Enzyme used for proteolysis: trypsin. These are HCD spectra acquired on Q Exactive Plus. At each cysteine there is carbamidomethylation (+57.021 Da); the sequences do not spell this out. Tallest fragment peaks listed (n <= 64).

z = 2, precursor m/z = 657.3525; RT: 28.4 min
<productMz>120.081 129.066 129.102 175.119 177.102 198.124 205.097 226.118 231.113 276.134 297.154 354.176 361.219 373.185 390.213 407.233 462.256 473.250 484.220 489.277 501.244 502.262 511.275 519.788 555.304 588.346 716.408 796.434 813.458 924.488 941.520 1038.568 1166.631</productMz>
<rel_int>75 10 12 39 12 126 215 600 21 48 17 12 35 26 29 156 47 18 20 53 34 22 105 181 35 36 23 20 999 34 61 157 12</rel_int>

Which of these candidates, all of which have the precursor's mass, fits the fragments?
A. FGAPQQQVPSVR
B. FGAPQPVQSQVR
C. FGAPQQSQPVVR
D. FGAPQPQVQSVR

D: FGAPQPQVQSVR.

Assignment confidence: firm
Labelled peaks: 813.46 y7, 226.12 internal-PQ, 205.10 b2, 519.79 y9 2+, 1038.57 y9, 407.23 y7 2+, 198.12 internal-PQ-CO, 511.28 y9-NH3 2+, 120.08 imm. F, 941.52 y8, 489.28 y4, 276.13 b3, 462.26 y8-H2O 2+, 175.12 y1, 588.35 y5, 361.22 y3, 555.30 y10 2+, 501.24 b5, 924.49 y8-NH3, 373.19 b4, 716.41 y6, 796.43 y7-NH3, 484.22 b5-NH3, 473.25 a5, 297.15 internal-APQ, 177.10 a2, 354.18 internal-QPQ, 1166.63 y11, 129.07 internal-GA